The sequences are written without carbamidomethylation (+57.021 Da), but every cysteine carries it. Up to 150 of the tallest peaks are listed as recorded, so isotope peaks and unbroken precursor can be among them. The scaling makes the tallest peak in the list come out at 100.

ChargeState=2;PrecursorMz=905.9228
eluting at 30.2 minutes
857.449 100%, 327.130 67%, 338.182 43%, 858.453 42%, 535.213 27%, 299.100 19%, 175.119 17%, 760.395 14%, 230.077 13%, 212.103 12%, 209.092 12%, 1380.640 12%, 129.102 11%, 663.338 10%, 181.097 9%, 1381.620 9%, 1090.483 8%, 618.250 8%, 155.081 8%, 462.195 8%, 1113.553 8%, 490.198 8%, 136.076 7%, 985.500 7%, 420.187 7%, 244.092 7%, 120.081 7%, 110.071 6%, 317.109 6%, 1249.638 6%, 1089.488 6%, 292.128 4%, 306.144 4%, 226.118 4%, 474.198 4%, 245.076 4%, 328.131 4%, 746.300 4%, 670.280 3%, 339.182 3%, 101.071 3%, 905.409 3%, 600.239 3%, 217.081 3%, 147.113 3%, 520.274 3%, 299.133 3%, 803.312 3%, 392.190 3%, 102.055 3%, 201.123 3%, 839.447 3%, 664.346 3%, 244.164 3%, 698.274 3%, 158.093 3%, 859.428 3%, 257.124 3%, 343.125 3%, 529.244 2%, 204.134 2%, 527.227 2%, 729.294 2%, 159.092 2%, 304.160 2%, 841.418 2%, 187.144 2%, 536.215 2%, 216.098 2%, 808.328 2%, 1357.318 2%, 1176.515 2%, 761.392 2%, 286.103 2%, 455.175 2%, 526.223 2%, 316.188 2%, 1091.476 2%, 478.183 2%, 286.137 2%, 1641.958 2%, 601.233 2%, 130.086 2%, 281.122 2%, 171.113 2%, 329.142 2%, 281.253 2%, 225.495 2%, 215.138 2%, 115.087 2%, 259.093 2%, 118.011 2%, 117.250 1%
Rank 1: (-17.03)-QPPGGDYQQPPPLDYR - 99%
Molecular formula: C82H115N21O26
Calculated mass: 1809.8322 Da
Precursor mass error: -0.6 ppm
From protein: Membrane-associated guanylate kinase, WW and PDZ domain-containing protein 2 (MAGI2, Q86UL8)
Position in protein: 1100-1115
Protein's organism: Homo sapiens
Neutral mass: 1809.831 Da
Order not shown by the fragments: Q1-P2, P12-D14
Explained peaks:
mz,ion
101.071,immonium Q
136.076,immonium Y
155.081,int. PG
158.093,y1-NH3
175.119,y1
181.097,a2
209.092,b2
212.103,int. PGG
226.118,int. QP
230.077,int. GGD
257.124,int. QQ
292.128,int. YQ
306.144,b3
327.130,int. PGGD
328.131,int. PGGD M+1
338.182,y2
339.182,y2 M+1
392.190,a5
420.187,b5
520.274,int. PPPLD
535.213,b6
536.215,b6 M+1
618.250,int. PGGDYQ
663.338,y5
664.346,y5 M+1
670.280,a7
698.274,b7
760.395,y6
761.392,y6 M+1
808.328,b8-H2O
839.447,y7-H2O
857.449,y7
858.453,y7 M+1
985.500,y8
1113.553,y9

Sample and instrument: This sample is of Homo sapiens origin. Sample conditions: run type: fraction series; material: post-mortem brain tissue; clinical group: dementia; fraction: ERLIC fraction 14. The proteins had been digested by trypsin. Peptides were fragmented with HCD.